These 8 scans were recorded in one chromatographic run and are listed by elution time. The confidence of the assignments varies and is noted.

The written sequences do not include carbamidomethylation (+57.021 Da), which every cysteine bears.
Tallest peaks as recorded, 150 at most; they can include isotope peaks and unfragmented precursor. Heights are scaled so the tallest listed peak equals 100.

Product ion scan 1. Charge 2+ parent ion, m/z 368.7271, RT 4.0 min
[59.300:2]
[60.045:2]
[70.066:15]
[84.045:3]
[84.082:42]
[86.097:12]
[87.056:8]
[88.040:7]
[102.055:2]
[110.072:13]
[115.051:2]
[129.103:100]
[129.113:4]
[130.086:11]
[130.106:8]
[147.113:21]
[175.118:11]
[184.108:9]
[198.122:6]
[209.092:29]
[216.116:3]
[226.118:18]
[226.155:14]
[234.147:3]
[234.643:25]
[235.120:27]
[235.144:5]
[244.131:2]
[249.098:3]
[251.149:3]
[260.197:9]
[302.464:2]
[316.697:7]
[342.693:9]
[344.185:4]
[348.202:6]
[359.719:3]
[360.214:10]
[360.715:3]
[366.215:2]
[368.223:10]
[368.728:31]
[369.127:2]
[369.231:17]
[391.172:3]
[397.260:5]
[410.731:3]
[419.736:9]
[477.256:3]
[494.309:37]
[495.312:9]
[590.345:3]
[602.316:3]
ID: no peptide assigned
Measured neutral mass: 735.440 Da

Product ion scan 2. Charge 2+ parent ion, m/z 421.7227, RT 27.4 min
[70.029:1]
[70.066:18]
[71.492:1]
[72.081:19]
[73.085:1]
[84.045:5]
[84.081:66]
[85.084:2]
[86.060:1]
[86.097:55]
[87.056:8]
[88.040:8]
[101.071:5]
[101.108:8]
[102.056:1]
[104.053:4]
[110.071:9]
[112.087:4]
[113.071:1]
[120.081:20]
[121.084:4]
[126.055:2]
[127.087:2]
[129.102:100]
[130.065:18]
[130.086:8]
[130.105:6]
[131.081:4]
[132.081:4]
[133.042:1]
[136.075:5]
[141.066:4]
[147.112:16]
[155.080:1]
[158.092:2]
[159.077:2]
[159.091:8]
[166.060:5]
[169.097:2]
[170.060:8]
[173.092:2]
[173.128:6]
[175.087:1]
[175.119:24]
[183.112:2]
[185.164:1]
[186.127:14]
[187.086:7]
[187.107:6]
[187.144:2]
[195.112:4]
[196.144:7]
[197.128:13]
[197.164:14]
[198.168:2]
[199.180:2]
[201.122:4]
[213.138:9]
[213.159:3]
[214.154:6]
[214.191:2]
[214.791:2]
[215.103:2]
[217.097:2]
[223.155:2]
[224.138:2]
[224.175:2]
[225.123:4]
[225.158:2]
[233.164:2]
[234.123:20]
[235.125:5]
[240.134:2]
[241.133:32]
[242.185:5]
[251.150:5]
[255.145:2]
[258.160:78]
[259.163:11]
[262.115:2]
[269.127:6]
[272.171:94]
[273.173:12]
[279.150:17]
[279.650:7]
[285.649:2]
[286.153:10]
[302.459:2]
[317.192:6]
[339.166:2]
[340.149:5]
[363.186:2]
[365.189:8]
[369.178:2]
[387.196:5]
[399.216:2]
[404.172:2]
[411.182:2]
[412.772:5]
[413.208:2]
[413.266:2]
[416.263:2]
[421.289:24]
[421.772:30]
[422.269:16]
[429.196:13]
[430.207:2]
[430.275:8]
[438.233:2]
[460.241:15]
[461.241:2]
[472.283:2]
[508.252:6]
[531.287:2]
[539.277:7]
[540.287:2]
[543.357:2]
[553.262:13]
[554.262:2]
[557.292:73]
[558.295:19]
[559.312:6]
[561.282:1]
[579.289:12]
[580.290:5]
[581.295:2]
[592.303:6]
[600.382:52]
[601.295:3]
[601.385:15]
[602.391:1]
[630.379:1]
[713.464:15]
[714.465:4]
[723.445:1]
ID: WVPPSEK
Reliability: 60%
Measured neutral mass: 841.431 Da
Fragment matches:
| m/z | ion |
|---|---|
| 70.066 | immonium P |
| 72.081 | immonium V |
| 73.085 | immonium V iso1 |
| 84.045 | immonium E-H2O |
| 84.081 | immonium K-NH3 |
| 85.084 | immonium K-NH3 iso1 |
| 101.108 | immonium K |
| 102.056 | immonium E |
| 129.102 | y1-H2O+ |
| 130.086 | y1-NH3+ |
| 130.105 | y1-H2O+ iso1 |
| 147.112 | y1+ |
| 159.091 | immonium W |
| 258.160 | a2+ |
| 259.163 | a2+ iso1 |
| 279.150 | y5++ |
| 279.650 | y5++ iso1 |
| 286.153 | b2+ |
| 363.186 | y3+ |
| 413.208 | p-NH3++ |
| 460.241 | y4+ |
| 461.241 | y4+ iso1 |
| 539.277 | y5-H2O+ |
| 557.292 | y5+ |
| 558.295 | y5+ iso1 |
Probable second peptide in the scan: KIGLIAAR (2+, m/z 421.28): y1+ 175.119, b2+ 242.185, y3+ 317.192, y4+ 430.275, y5+ 543.357, y6+ 600.382, y7+ 713.464

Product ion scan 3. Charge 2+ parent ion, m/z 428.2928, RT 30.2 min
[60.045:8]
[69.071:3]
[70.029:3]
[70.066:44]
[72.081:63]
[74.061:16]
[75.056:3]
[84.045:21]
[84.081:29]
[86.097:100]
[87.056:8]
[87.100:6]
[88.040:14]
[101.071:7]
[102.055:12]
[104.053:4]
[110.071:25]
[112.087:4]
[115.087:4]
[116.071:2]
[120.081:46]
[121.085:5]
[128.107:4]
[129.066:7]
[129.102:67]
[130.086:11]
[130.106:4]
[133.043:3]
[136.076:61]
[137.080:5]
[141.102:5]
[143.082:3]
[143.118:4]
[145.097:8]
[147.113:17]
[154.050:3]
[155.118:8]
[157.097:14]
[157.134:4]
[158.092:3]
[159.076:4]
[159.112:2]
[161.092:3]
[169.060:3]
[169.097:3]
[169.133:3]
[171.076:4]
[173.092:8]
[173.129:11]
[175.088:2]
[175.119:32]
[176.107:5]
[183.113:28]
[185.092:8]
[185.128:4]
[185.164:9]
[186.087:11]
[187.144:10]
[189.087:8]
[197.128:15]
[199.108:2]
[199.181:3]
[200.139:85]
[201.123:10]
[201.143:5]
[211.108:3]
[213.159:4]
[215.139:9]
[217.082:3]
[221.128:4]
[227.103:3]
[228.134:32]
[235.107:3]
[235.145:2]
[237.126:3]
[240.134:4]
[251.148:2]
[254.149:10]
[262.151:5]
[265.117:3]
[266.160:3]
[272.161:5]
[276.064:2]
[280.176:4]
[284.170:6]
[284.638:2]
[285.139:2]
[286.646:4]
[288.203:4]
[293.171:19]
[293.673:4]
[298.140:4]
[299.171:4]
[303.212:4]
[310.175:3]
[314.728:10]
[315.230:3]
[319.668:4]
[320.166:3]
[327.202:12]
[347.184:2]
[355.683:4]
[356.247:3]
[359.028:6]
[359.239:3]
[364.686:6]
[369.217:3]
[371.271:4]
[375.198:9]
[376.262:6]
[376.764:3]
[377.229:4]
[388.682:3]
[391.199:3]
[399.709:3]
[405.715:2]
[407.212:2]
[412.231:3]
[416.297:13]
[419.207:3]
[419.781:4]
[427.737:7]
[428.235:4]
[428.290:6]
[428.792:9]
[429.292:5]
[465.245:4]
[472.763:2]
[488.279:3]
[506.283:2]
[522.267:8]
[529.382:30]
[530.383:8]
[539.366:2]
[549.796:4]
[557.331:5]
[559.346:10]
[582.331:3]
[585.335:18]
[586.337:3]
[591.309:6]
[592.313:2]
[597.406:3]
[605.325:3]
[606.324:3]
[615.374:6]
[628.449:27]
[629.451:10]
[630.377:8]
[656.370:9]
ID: NLVILKR
Reliability: 85%
Molecular formula: C39H74N12O9 | Error: +1.0 ppm | Explained intensity: 35% | Backbone bonds with an ion: 6 of 6 | Measured neutral mass: 854.571 Da
Fragment matches:
| m/z | ion |
|---|---|
| 72.081 | immonium V |
| 84.081 | immonium K-NH3 |
| 86.097 | immonium L/I |
| 87.056 | a1+ |
| 87.100 | immonium L/I iso1 |
| 112.087 | immonium R-NH3 |
| 158.092 | y1-NH3+ |
| 175.119 | y1+ |
| 200.139 | a2+ |
| 201.143 | a2+ iso1 |
| 211.108 | b2-NH3+ |
| 228.134 | b2+ |
| 303.212 | y2+ |
| 310.175 | b3-NH3+ |
| 314.728 | y5++ |
| 315.230 | y5++ iso1 |
| 327.202 | b3+ |
| 371.271 | y6++ |
| 416.297 | y3+ |
| 419.781 | p-NH3++ |
| 428.290 | p++ |
| 529.382 | y4+ |
| 530.383 | y4+ iso1 |
| 628.449 | y5+ |
| 629.451 | y5+ iso1 |

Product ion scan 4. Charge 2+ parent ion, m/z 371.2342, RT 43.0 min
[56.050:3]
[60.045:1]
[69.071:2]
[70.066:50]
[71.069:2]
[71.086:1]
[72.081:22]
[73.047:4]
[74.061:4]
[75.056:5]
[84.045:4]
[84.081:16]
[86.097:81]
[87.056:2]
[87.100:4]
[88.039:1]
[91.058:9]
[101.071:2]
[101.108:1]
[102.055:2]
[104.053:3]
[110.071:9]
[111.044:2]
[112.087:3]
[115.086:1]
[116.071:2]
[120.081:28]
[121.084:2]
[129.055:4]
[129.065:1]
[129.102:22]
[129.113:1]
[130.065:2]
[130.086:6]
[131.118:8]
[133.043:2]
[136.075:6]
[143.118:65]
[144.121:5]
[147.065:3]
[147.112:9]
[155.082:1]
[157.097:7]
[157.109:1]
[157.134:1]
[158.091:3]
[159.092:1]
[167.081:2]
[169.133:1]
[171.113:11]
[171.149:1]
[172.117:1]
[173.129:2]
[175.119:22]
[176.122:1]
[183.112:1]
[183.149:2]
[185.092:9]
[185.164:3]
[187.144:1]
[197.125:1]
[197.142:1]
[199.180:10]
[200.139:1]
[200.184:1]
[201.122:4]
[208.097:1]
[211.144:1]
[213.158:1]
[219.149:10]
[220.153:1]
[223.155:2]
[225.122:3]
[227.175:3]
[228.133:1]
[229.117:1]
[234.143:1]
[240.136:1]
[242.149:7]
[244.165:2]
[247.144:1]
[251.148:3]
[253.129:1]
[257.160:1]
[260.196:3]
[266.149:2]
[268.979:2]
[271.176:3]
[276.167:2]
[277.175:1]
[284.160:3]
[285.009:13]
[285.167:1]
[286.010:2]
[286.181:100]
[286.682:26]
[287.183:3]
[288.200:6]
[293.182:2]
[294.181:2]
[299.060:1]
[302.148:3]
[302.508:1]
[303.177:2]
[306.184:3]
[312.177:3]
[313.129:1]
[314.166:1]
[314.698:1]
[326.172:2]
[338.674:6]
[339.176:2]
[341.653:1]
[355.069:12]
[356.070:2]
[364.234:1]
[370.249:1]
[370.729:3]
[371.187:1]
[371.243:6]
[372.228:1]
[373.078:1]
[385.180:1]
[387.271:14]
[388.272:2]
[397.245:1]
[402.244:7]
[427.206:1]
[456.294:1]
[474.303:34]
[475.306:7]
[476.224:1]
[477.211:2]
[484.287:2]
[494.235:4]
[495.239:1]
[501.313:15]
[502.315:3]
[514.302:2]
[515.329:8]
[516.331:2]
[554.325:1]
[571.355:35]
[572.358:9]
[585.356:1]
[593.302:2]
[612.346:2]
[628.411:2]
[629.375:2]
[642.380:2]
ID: GIPSVLR
Reliability: 75%
Measured neutral mass: 740.454 Da
Fragment matches:
| m/z | ion |
|---|---|
| 60.045 | immonium S |
| 70.066 | immonium P |
| 71.069 | immonium P iso1 |
| 72.081 | immonium V |
| 86.097 | immonium L/I |
| 87.100 | immonium L/I iso1 |
| 112.087 | immonium R-NH3 |
| 129.113 | immonium R |
| 143.118 | a2+ |
| 144.121 | a2+ iso1 |
| 157.097 | int PS-CO |
| 157.109 | y1-H2O+ |
| 158.091 | y1-NH3+ |
| 167.081 | int PS-H2O |
| 171.113 | b2+ |
| 172.117 | b2+ iso1 |
| 175.119 | y1+ |
| 176.122 | y1+ iso1 |
| 183.149 | int IP-CO |
| 185.092 | int PS |
| 185.164 | int VL-CO |
| 211.144 | int IP |
| 213.158 | int VL |
| 266.149 | int PSV-H2O |
| 271.176 | y2-NH3+ |
| 277.175 | y5-H2O++ |
| 284.160 | int PSV |
| 286.181 | y5++ |
| 286.682 | y5++ iso1 |
| 287.183 | y5++ iso2 |
| 288.200 | y2+ |
| 387.271 | y3+ |
| 388.272 | y3+ iso1 |
| 397.245 | int IPSV |
| 456.294 | y4-H2O+ |
| 474.303 | y4+ |
| 475.306 | y4+ iso1 |
| 554.325 | y5-NH3+ |
| 571.355 | y5+ |
| 572.358 | y5+ iso1 |

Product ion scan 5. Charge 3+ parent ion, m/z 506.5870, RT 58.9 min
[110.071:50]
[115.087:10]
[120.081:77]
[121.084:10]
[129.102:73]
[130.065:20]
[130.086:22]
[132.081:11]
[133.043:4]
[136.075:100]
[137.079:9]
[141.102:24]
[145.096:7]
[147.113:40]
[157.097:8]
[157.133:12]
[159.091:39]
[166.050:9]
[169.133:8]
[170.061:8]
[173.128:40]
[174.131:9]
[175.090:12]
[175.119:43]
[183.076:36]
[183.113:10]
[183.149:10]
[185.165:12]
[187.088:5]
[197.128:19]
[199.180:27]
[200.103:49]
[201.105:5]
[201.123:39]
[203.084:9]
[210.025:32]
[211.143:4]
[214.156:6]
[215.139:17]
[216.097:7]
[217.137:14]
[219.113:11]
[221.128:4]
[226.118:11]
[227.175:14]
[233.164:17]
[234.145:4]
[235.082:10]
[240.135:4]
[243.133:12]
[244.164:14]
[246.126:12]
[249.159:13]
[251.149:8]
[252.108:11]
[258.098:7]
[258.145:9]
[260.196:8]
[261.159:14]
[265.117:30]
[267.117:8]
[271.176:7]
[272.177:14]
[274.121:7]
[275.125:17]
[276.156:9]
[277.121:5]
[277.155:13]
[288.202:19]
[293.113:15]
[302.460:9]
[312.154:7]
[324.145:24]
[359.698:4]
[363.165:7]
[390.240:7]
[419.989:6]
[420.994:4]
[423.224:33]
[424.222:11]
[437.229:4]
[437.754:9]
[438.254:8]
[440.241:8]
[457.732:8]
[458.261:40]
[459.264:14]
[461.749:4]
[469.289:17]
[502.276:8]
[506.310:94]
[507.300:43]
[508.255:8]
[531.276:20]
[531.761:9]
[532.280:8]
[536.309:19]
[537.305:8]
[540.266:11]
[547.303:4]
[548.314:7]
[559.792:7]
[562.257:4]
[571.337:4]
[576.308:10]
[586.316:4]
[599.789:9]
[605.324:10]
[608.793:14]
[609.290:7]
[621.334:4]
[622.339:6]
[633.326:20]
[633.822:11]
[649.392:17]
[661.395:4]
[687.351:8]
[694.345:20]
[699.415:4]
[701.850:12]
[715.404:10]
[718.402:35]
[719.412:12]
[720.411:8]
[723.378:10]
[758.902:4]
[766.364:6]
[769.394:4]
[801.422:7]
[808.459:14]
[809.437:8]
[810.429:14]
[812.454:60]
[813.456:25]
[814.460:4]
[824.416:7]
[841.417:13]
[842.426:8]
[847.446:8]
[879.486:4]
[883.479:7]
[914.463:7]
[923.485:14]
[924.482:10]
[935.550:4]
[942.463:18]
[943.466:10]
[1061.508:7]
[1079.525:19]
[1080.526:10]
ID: no reliable match
Measured neutral mass: 1516.739 Da

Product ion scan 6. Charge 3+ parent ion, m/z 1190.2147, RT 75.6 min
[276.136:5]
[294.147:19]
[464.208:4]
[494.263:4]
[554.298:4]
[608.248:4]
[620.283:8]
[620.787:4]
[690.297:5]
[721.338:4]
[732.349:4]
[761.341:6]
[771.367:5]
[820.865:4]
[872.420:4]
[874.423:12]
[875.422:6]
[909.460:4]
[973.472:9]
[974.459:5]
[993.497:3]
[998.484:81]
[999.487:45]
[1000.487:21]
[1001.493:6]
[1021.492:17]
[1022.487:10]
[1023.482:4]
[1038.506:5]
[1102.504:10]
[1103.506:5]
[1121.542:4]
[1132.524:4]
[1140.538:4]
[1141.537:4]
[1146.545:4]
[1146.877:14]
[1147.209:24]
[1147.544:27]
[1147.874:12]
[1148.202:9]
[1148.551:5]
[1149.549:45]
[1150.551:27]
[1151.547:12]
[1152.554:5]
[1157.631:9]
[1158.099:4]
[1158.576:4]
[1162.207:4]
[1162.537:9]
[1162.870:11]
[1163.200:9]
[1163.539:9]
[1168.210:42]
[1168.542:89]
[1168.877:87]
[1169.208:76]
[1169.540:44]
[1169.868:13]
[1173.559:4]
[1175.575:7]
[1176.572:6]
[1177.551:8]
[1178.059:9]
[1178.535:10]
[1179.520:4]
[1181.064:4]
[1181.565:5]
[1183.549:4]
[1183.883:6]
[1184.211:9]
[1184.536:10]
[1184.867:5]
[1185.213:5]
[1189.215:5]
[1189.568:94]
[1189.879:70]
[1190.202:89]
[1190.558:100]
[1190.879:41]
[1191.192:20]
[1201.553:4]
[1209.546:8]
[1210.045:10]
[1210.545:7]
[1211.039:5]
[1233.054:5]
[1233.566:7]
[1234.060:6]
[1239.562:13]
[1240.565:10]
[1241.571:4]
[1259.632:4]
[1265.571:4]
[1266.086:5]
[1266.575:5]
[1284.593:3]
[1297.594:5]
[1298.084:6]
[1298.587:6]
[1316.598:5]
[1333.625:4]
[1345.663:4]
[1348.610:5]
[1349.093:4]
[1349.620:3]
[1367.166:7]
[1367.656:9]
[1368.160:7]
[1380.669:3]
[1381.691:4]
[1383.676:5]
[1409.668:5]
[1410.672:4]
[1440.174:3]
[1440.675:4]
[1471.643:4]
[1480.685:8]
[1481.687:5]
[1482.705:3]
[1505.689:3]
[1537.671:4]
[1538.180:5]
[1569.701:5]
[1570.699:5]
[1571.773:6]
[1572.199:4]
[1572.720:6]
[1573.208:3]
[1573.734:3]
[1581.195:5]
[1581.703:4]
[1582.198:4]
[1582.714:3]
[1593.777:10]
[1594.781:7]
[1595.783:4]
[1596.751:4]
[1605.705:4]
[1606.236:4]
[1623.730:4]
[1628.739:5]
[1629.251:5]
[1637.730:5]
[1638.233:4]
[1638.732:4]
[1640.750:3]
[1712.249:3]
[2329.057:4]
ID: no reliable match
Measured neutral mass: 3567.622 Da

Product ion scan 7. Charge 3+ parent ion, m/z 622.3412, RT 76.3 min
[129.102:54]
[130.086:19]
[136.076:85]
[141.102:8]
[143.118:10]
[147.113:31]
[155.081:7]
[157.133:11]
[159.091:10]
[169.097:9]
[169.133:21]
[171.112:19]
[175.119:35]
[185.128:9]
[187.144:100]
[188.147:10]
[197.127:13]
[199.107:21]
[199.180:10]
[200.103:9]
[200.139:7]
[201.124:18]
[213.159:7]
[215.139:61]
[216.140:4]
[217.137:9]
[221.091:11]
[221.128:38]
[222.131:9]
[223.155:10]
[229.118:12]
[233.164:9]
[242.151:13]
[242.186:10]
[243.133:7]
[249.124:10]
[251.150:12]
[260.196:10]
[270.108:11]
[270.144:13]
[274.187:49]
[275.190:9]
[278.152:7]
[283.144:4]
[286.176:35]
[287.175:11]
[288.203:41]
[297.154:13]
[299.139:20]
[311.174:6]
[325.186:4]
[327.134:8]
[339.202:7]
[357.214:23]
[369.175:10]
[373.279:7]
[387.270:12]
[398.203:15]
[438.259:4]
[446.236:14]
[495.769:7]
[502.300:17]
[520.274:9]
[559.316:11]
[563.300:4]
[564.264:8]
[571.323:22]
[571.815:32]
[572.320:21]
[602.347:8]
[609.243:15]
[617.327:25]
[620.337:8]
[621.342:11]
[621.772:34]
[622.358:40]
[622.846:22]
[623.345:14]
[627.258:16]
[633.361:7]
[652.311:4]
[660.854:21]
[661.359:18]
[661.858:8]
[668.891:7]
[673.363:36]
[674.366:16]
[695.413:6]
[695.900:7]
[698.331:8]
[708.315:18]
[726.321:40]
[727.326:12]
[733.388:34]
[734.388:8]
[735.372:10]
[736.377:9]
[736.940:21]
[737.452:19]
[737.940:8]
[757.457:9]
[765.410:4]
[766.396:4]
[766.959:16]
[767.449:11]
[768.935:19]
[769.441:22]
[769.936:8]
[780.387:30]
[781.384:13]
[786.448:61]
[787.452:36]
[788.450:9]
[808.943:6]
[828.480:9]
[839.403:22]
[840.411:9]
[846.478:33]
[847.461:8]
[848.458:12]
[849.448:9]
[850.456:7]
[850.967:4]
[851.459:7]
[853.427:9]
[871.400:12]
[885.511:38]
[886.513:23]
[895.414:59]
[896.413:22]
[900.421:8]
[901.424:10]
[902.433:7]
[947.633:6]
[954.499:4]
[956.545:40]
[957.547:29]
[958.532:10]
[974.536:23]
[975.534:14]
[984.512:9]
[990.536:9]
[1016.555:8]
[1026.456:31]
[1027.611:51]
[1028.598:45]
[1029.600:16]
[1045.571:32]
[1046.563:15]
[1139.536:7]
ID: no peptide assigned
Measured neutral mass: 1864.002 Da
Seems to contain ions of: TLAAVLNLGDVR (2+, m/z 621.36): y1+ 175.119, b2+ 215.139, y2+ 274.187, b3+ 286.176, b4+ 357.214, y4+ 446.236, y5+ 559.316, y6+ 673.363, y7+ 786.448, y8+ 885.511

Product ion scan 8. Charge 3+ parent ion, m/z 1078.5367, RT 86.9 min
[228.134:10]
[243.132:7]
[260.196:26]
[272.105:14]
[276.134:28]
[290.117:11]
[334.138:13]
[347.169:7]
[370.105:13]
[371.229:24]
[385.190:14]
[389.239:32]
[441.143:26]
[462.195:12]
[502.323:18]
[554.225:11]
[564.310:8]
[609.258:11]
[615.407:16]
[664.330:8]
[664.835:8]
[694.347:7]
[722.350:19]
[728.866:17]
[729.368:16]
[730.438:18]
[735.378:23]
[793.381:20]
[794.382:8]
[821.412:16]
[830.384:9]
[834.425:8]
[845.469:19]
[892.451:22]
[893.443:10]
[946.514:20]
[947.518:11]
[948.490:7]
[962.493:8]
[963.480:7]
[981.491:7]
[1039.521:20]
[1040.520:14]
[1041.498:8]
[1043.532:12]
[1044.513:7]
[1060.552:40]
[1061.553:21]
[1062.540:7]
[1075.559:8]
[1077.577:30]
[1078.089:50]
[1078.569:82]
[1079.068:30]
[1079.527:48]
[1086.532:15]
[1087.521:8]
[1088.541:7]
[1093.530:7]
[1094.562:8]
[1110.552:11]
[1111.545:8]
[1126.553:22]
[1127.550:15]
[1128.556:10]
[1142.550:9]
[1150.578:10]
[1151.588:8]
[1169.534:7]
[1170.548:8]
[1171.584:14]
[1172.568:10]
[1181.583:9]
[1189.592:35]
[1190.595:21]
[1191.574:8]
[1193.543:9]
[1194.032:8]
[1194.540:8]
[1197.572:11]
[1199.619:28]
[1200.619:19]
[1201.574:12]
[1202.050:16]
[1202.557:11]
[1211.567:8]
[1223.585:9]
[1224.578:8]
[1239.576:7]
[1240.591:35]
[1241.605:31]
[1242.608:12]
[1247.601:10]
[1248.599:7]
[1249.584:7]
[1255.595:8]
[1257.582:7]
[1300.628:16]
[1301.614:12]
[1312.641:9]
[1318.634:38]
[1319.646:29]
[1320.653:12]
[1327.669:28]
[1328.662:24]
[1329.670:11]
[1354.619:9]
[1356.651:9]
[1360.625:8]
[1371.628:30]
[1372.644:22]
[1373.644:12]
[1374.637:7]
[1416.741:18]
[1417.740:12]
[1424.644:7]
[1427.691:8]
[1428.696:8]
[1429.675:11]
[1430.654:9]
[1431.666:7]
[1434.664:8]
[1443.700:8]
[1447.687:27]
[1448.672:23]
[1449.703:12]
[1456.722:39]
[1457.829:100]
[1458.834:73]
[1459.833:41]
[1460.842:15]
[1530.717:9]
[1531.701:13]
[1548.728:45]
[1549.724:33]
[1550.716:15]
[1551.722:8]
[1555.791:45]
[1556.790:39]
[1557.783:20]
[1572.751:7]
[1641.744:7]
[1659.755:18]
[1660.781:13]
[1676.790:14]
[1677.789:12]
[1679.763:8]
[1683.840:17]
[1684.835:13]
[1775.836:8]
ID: unassigned
Measured neutral mass: 3232.588 Da

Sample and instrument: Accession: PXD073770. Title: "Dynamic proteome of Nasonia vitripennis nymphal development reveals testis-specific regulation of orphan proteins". Taxonomy: Nasonia vitripennis. Proteolysis: trypsin. Acquisition instrument: Q Exactive HF.